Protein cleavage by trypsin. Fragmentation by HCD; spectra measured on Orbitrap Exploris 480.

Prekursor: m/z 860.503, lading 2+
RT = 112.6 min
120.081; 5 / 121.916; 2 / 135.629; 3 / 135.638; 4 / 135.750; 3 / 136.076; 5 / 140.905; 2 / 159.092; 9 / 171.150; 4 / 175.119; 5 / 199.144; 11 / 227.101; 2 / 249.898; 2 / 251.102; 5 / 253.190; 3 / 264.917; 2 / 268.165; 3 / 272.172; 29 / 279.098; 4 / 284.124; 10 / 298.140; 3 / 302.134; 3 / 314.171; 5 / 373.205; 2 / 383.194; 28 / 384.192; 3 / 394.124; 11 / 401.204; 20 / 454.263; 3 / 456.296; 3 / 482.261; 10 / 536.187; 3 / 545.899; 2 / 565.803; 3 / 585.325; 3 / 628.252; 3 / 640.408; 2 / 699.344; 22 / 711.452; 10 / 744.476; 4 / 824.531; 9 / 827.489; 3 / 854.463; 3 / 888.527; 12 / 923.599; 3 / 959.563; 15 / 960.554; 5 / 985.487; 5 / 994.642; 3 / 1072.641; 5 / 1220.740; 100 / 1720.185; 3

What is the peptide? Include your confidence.
1. VVDSVPEAVLAALIAPR - 99%

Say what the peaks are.
* 1220.740 = y12
* 272.172 = y2
* 383.194 = b4-H2O
* 401.204 = b4
* 199.144 = b2
* 482.261 = b5-H2O
* 711.452 = y7
* 284.124 = int. VDS-H2O
* 824.531 = y8
* 314.171 = b3
* 175.119 = y1
* 171.150 = a2
* 994.642 = y10
* 298.140 = int. PEA
* 923.599 = y9
* 456.296 = y4
* 302.134 = int. VDS
* 640.408 = y6
* 373.205 = a4
* 227.101 = int. PE